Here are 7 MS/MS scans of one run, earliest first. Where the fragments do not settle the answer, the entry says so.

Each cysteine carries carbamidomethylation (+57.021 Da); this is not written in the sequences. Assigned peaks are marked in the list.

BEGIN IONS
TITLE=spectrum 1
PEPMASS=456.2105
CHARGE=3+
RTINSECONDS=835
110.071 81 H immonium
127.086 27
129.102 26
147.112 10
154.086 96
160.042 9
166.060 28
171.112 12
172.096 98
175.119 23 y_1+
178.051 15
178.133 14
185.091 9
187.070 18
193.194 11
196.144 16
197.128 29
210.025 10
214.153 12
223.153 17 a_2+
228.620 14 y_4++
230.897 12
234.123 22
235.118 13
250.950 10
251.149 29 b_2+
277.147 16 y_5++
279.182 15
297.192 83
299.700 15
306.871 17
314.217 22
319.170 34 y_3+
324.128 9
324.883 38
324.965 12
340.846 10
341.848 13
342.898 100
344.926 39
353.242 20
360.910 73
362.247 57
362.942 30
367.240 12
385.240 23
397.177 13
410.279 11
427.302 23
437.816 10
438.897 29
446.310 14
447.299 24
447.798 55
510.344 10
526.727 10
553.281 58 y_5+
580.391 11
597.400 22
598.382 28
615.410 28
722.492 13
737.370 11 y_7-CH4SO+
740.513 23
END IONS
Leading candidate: LHGEETM[Oxidation]PHSGR
Posterior probability: 90%
PTMs: oxidation on M7 | Precursor mass error: +0.1 ppm | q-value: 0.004

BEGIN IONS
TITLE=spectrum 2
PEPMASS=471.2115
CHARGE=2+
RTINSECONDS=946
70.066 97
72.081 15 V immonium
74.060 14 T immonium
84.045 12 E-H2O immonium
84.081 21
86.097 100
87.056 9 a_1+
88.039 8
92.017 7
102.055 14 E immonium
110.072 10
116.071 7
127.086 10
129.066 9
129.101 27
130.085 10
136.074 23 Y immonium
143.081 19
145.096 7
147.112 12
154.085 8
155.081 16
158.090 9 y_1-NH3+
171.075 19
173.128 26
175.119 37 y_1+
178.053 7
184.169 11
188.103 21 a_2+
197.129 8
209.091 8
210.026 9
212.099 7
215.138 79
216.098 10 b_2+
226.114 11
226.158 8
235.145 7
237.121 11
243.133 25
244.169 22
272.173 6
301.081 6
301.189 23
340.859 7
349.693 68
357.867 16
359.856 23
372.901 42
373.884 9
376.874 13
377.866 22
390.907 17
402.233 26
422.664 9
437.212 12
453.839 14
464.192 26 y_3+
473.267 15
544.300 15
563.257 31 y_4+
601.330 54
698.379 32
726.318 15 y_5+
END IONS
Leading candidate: NTYVCER
Posterior probability: 60%
Not ruled out: something else (40%)

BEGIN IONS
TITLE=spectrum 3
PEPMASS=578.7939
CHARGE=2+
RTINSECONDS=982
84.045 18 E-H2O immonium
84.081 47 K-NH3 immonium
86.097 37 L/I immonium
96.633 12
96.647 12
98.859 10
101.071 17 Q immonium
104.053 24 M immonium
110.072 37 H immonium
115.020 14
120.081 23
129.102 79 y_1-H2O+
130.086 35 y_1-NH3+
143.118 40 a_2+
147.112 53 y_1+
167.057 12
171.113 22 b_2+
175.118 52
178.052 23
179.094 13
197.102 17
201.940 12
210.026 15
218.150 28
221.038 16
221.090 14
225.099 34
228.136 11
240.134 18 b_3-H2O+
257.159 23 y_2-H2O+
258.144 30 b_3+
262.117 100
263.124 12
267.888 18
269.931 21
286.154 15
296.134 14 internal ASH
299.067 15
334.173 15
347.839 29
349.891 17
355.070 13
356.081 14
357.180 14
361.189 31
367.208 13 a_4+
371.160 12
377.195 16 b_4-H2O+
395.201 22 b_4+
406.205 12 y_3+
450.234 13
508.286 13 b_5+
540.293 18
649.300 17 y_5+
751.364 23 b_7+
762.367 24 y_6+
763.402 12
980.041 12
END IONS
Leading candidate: VASHINEMQK
Posterior probability: 99%
PTMs: none | Precursor mass error: +2.2 ppm | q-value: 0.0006

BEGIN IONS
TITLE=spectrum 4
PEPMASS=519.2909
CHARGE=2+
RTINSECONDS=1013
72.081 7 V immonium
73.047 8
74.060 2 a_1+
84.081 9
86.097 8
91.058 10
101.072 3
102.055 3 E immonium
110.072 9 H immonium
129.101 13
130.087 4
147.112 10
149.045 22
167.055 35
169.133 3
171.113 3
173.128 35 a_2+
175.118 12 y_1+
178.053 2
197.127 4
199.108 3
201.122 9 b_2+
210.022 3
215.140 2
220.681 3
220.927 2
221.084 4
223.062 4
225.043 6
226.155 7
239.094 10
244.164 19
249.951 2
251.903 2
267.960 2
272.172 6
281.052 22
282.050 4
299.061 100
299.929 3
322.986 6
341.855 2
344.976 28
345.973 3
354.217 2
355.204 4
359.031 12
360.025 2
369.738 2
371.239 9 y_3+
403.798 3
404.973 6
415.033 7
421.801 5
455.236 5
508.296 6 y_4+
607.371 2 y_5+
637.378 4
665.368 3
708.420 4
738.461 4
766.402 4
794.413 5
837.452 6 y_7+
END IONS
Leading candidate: TVETVHPVR
Posterior probability: 98%
PTMs: none | Precursor mass error: +0.7 ppm | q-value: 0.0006

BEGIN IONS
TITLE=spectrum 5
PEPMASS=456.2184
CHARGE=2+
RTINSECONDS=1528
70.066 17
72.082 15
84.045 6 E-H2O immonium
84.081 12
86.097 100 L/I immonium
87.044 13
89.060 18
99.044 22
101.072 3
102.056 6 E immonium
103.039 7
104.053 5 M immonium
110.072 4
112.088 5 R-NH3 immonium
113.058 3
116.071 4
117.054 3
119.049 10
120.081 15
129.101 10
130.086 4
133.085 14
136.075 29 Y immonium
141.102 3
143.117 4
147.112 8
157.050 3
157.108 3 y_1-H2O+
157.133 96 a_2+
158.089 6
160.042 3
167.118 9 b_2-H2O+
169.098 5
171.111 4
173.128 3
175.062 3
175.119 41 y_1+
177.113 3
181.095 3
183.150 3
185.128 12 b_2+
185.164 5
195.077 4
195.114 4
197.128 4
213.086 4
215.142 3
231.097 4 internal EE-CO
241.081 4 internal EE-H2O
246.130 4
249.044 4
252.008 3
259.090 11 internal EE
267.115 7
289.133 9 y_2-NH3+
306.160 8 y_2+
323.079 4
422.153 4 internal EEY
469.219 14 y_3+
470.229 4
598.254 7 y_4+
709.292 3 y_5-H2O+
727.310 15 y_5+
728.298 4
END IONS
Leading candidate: AIEEYMR
Posterior probability: 98%
PTMs: none | Precursor mass error: +0.4 ppm | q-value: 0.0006

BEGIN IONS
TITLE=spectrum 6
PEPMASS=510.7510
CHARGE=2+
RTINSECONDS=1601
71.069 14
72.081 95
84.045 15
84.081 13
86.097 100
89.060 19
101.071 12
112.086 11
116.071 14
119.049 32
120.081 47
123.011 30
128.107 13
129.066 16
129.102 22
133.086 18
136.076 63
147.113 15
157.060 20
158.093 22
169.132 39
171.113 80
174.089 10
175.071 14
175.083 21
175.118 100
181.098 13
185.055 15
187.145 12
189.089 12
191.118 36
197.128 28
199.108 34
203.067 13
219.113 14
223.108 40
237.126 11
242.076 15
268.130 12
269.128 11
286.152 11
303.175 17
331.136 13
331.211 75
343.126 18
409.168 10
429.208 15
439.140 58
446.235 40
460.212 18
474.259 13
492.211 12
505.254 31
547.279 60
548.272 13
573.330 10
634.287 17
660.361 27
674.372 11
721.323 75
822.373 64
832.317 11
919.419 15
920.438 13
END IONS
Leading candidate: unknown

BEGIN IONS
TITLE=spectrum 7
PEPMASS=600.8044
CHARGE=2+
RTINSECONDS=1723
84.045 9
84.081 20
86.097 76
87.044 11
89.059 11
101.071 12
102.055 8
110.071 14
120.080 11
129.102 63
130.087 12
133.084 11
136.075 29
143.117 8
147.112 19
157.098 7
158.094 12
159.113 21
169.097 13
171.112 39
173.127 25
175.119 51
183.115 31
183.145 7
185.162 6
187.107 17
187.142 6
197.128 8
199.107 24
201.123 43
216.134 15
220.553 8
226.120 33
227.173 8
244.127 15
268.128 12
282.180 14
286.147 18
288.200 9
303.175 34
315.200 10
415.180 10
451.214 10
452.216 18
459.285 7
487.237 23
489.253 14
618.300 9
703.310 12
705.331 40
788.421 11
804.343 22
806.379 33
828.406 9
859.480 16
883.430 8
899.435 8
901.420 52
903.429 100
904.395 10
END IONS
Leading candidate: not identified

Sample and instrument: The origin of the sample is Mus musculus. Recorded for this sample: material: cerebral cortex; genotype: 14-3-3θ S232A knock-in; sex: male; time: 3 months of age; extract: anti-14-3-3θ immunoprecipitation. Proteins were digested with trypsin. Spectra were recorded on LTQ Orbitrap Velos using HCD fragmentation.